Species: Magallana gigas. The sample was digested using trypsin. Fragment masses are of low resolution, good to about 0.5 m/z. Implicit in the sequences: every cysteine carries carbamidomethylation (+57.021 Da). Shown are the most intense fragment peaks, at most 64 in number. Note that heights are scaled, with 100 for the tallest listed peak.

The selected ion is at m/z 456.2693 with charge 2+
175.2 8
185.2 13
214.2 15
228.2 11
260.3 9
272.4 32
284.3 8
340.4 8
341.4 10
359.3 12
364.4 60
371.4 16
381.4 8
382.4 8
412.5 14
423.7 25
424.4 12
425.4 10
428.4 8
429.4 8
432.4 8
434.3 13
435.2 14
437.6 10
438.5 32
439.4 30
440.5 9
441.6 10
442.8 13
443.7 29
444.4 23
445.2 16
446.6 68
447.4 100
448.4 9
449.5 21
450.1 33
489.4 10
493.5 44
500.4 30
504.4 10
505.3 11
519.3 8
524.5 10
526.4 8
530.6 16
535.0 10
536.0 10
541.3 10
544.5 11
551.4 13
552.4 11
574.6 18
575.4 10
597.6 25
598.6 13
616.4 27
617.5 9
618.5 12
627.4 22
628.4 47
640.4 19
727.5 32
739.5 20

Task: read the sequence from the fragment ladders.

The precursor ion (m/z 456.2693, charge 2+) has a neutral mass of 910.524 Da.

y ions read from the C-terminal end; the starting point is water plus a proton (19.018):
y1 175.2: +156.2 = R
y2 272.4: +97.2 = P
y3 371.4: +99.0 = V
y4 500.4: +129.0 = E
y5 628.4: +128.0 = K/Q
y6 727.5: +99.1 = V
From the last y ion to the whole peptide (MH+): 184.0 = a gap (could be A + L/I, or P + S, in either order)

Series: b; read from: N-terminus; start: a proton (1.007):
b2 185.2: +184.2 = a gap (could be A + L/I, or P + S, in either order)
b3 284.3: +99.1 = V
b5 541.3: +257.0 = a gap (could be A + W, or C(+57.02) + P, or E + K/Q, or R + T, in either order)
b6 640.4: +99.1 = V
The whole peptide (MH+ - H2O) lies 253.1 above the last b ion, matching a gap (could be P + R, in either order)

Sequence with mass gaps: {184.2}V(K/Q)EVPR.

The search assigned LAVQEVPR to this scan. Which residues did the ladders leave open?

LA accounts for the 184.2 gap (calc. 184.121).
Whole peptide: calculated 910.524 Da, measured 910.524.

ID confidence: 99%
Fragment ions: {"175.2": "y1", "185.2": "b2", "272.4": "y2", "284.3": "b3", "364.4": "y6^2", "371.4": "y3", "447.4": "parent-H2O^2", "500.4": "y4", "541.3": "b5", "628.4": "y5", "640.4": "b6", "727.5": "y6"}